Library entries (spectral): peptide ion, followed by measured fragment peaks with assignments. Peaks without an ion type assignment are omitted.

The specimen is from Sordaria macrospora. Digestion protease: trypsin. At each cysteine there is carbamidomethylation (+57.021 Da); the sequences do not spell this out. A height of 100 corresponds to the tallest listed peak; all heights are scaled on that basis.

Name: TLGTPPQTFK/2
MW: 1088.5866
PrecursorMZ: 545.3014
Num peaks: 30
84.045 2 immonium Q-NH3
84.081 5 immonium K-NH3
86.097 36 immonium L/I
101.071 7 immonium Q
120.081 12 immonium F
129.102 14 y1-H2O
130.086 3 y1-NH3
147.113 6 y1
159.076 6 GT internal
171.113 4 LG internal
187.144 100 a2
215.139 27 b2
226.118 2 PQ internal
254.148 4 b3-H2O
272.160 10 b3
323.172 3 PPQ internal
355.200 3 b4-H2O
359.200 6 y6++
373.210 2 b4
395.226 3 y3
424.219 3 TPPQ internal
429.229 5 y8-H2O++
523.281 2 y4
571.290 3 PPQTF internal
620.339 13 y5
699.383 6 y6-H2O
717.394 71 y6
818.438 3 y7
857.455 12 y8-H2O
875.458 31 y8
Confidence: secure

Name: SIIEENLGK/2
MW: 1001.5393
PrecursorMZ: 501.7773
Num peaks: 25
84.045 3 immonium E-H2O
84.081 10 immonium K-NH3
86.097 43 immonium L/I
87.056 2 immonium N
102.055 2 immonium E
130.086 4 y1-NH3
147.113 5 y1
173.128 100 a2
186.124 3 y2-H2O
201.123 26 b2
204.135 13 y2
215.139 6 IE-CO internal
243.133 5 IE internal
244.091 1 EN internal
314.208 1 b3
317.218 9 y3
355.125 3 EEN-H2O internal
373.136 4 EEN internal
431.261 5 y4
486.219 5 IEEN internal
542.293 3 y5-H2O
560.307 12 y5
671.328 4 y6-H2O
689.346 25 y6
802.435 32 y7
Confidence: secure

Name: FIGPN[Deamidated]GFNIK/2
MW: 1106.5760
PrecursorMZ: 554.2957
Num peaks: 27
84.081 2 immonium K-NH3
86.097 52 immonium L/I
120.081 61 immonium F
127.086 8 GP-CO internal
129.102 2 y1-H2O
130.086 2 y1-NH3
147.113 5 y1
155.082 3 GP internal
213.087 2 PN[Deamidated] internal
233.165 100 a2
260.197 2 y2
261.160 15 b2
270.109 6 GPN[Deamidated] internal
318.181 3 b3
319.139 3 GFN internal
374.240 8 y3
395.708 7 y7++
424.218 3 y8++
521.307 3 y4
531.216 1 PN[Deamidated]GFN internal
578.330 18 y5
644.299 1 PN[Deamidated]GFNI internal
693.355 17 y6
790.407 11 y7
830.400 2 y8-NH3
847.430 73 y8
960.516 2 y9
Confidence: secure

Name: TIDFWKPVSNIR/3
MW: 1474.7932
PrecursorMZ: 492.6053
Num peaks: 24
120.081 4 immonium F
159.092 42 immonium W
175.119 3 y1
187.144 80 a2
197.128 1 b2-H2O
215.139 8 b2
229.119 1 ID internal
235.107 8 DF-CO internal
263.103 4 DF internal
306.160 2 FW-CO internal
315.181 8 WK internal
330.164 2 b3
334.155 2 FW internal
407.252 2 y7++
449.181 2 DFW internal
489.277 5 y4
511.288 1 PVSNI internal
588.346 5 y5
631.336 3 y10++
667.385 1 y6-H2O
685.398 100 y6
813.492 14 y7
999.570 5 y8
1244.651 2 y10-NH3
Confidence: secure